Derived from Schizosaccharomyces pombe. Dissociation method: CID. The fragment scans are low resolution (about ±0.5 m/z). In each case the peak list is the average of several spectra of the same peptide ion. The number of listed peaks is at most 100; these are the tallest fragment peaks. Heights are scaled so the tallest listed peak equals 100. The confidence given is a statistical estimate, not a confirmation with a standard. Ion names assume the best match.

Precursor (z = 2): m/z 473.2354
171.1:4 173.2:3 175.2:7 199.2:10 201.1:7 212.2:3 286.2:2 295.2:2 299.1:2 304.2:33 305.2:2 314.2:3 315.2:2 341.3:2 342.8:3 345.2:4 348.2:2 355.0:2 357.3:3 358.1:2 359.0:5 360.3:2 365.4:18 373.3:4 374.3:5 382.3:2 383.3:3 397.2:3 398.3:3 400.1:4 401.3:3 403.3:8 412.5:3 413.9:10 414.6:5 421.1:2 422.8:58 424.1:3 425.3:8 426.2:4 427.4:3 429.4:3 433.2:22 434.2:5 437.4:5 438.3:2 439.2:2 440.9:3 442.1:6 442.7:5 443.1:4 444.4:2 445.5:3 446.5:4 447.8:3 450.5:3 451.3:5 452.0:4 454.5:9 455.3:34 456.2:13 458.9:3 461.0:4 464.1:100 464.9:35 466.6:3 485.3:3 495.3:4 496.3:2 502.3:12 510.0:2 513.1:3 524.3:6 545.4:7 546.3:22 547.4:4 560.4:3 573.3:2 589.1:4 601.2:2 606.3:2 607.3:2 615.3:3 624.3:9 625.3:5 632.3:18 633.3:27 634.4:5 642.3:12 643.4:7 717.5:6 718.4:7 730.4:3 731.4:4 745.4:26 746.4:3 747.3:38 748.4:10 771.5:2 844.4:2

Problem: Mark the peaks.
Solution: 464.1 prec-H2O^2; 422.8 y7^2; 747.3 y6; 304.2 y2; 633.3 y5; 546.3 y4; 433.2 y3; 365.4 y6-H2O^2; 642.3 b6; 199.2 b2; 413.9 y7-H2O^2; 748.4 y6 13C; 624.3 b6-H2O; 643.4 b6 13C; 175.2 y1; 634.4 y5 13C; 434.2 y3 13C; 547.4 y4 13C; 495.3 b5-H2O; 171.1 a2; 400.1 b4; 615.3 y5-H2O; 844.4 y7; 295.2 b3-H2O

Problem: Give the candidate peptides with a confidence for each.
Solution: TPNSLEER
How sure: confident, 99%
Other candidates: none

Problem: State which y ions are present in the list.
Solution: y1, y2, y3, y4, y5, y6 and y7.